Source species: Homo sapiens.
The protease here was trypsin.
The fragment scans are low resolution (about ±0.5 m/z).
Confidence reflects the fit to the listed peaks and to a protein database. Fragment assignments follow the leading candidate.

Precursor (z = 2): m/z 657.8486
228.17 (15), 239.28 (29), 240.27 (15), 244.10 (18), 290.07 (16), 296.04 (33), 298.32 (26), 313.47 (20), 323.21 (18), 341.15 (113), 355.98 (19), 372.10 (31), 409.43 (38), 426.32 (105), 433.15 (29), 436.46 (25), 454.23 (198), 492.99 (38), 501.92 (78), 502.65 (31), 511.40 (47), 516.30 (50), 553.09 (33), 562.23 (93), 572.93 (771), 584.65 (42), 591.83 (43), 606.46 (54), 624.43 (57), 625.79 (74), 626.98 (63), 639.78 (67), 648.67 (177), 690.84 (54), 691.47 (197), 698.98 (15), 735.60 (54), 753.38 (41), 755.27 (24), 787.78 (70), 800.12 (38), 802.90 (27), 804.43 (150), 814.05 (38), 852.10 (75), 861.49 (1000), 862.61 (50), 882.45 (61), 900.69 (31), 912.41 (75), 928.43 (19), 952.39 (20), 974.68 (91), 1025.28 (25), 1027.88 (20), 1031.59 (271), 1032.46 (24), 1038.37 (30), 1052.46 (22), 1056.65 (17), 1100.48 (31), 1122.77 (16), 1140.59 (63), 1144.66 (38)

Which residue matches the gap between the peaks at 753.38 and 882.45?
The residue mass of glutamate (E) is 129.04, which matches the gap of 129.07.

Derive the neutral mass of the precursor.
It comes to 1313.683 Da, via (m/z − 1.00728) × 2.

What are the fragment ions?
290.07 y2
433.15 y3
562.23 y4
691.47 y5
804.43 y6
861.49 y7
974.68 y8
1031.59 y9
516.30 y9++
1144.66 y10
572.93 y10++
341.15 b4
454.23 b5
511.40 b6
624.43 b7
753.38 b8
882.45 b9
1140.59 b11
323.21 b4-H2O
606.46 b7-H2O
426.32 a5
648.67 precursor-H2O++
862.61 y7 isotope
1032.46 y9 isotope

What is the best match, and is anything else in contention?
AVIGIGIEEE[Methyl]DR
Reliability: probable, 85%

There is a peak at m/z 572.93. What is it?
That's y10++ at m/z 572.93, in other words the last 10 residues (IGIGIEEEDR), charge 2+.

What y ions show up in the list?
y2, y3, y4, y5, y6, y7, y8, y9 and y10.

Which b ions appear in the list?
b4, b5, b6, b7, b8, b9 and b11.

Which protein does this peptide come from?
Pre-mRNA-processing factor 6 (PRPF6, O94906), residues 528 to 539.